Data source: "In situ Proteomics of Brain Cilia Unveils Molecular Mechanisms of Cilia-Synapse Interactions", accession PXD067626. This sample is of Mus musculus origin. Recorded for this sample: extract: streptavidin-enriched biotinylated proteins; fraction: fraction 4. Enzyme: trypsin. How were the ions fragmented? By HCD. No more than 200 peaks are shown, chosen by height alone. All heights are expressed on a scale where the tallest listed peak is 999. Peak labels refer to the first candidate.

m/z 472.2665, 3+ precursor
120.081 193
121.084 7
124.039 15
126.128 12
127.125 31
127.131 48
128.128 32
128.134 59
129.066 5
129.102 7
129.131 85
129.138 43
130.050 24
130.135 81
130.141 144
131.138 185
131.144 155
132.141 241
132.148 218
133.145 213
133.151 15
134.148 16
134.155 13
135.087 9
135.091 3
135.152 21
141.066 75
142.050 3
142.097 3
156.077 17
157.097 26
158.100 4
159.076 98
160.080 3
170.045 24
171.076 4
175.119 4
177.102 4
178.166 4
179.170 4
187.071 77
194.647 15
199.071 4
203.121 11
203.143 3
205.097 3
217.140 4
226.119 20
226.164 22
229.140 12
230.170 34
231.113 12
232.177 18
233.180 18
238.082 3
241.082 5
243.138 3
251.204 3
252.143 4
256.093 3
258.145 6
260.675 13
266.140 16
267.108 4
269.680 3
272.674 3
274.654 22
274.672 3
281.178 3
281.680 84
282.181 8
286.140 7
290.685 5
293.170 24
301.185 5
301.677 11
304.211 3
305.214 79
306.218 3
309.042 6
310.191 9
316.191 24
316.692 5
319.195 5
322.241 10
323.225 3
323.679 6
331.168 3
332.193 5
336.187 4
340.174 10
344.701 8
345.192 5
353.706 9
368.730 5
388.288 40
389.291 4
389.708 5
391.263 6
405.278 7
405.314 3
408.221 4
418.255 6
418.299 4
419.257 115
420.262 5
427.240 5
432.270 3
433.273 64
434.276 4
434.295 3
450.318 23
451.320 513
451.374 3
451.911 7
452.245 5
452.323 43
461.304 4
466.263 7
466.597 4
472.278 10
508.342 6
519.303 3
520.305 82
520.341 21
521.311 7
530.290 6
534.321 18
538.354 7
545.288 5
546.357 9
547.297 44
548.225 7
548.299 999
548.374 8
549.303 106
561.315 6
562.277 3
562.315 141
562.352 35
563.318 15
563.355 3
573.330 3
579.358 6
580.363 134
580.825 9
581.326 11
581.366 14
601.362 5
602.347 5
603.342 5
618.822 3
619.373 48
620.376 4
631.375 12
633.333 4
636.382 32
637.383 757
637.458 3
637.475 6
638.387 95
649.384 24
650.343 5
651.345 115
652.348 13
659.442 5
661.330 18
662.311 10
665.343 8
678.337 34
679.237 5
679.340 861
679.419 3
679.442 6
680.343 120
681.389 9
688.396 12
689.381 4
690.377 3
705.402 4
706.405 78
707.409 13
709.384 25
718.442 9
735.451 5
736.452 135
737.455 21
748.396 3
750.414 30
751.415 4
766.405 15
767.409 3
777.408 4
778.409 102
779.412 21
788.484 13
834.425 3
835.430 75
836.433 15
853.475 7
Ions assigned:
  126.128 reporter
  127.125 reporter
  127.131 reporter
  128.128 reporter
  128.134 reporter
  129.102 internal VG-CO
  129.131 reporter
  129.138 reporter
  130.135 reporter
  130.141 reporter
  131.138 reporter
  131.144 reporter
  132.141 reporter
  132.148 reporter
  133.145 reporter
  133.151 reporter
  134.148 reporter
  134.155 reporter
  135.152 reporter
  157.097 internal VG
  158.100 internal VG M+1
  159.076 internal GE-CO
  160.080 internal GE-CO M+1
  187.071 internal GE
  226.164 y1++
  281.680 y2-H2O++
  282.181 y2-H2O++ M+1
  286.140 internal VGE
  290.685 y2++
  305.214 intact tag
  306.218 intact tag M+1
  310.191 y3-H2O++
  319.195 y3++
  368.730 y4++
  391.263 a1
  419.257 b1
  420.262 b1 M+1
  434.295 y1-NH3
  451.320 y1
  466.263 precursor-H2O+++
  466.597 precursor-H2O+++ M+1
  520.305 a2
  521.311 a2 M+1
  530.290 b2-H2O
  548.299 b2
  549.303 b2 M+1
  562.352 y2-H2O
  563.355 y2-H2O M+1
  580.363 y2
  581.366 y2 M+1
  619.373 y3-H2O
  620.376 y3-H2O M+1
  637.383 y3
  638.387 y3 M+1
  651.345 a3
  652.348 a3 M+1
  661.330 b3-H2O
  662.311 b3-NH3
  679.340 b3
  680.343 b3 M+1
  718.442 y4-H2O
  736.452 y4
  737.455 y4 M+1
  750.414 a4
  751.415 a4 M+1
  778.409 b4
  779.412 b4 M+1
  835.430 b5
  836.433 b5 M+1
Assignment: (tmtpro)-NEMVGEK(tmtpro), 0.99
Elemental formula: C48[13C]14H105N11[15N]4O19S; Monoisotopic mass: 1413.7783 Da; Backbone bonds with an ion: 6 of 6; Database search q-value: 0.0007; Protein match: Histidine--tRNA ligase, cytoplasmic (Hars1, Q61035); Position in protein: 251-257; Precursor neutral mass: 1413.778 Da; Residues the ladder does not order: none